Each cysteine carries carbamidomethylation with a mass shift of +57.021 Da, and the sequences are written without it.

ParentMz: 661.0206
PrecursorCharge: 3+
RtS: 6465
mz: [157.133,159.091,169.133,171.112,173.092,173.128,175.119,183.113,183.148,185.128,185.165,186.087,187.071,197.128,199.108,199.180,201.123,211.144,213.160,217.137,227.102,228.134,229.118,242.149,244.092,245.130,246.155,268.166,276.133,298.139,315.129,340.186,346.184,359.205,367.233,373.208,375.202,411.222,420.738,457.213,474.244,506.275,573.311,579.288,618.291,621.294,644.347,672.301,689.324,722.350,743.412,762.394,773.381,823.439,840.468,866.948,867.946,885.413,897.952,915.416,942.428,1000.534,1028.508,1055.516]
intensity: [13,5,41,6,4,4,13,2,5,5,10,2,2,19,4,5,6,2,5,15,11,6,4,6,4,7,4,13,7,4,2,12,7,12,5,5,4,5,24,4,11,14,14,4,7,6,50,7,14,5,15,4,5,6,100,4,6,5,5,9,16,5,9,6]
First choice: AGFVDQAPELIPVAVQGNR
Confidence: 99%
Formula: C88H141N25O27; Calculated monoisotopic mass: 1980.0429 Da; Error: -1.5 ppm; Intensity explained: 69%; Cleavages seen: 13 of 18; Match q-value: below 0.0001; Protein match: OmpA domain protein (SPO0055, Q5LWK2); Location: 357-375; Taxon: Ruegeria pomeroyi; Residues the ladder does not order: A1-F3, D5-Q6, P8-E9, G17-N18
Explained peaks: 169.133 = internal PV-CO; 171.112 = internal VA; 175.119 = y1; 183.148 = internal IP-CO; 186.087 = internal QG; 197.128 = internal PV; 199.108 = internal PE-CO; 211.144 = internal IP; 227.102 = internal PE; 228.134 = internal VQ; 244.092 = internal DQ; 268.166 = internal PVA; 276.133 = b3; 298.139 = internal APE; 315.129 = internal DQA; 340.186 = internal PEL; 346.184 = y3; 367.233 = internal PVAV; 375.202 = b4; 411.222 = internal APEL; 420.738 = y8++; 457.213 = y4-NH3; 474.244 = y4; 573.311 = y5; 618.291 = b6; 644.347 = y6; 672.301 = b7-NH3; 689.324 = b7; 743.412 = y7; 823.439 = y8-NH3; 840.468 = y8; 915.416 = b9; 1028.508 = b10

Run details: Organisms in this study: Alteromonas macleodii and Ruegeria pomeroyi DSS-3. Proteolysis was carried out with trypsin. Tandem mass spectra were obtained on Orbitrap Fusion.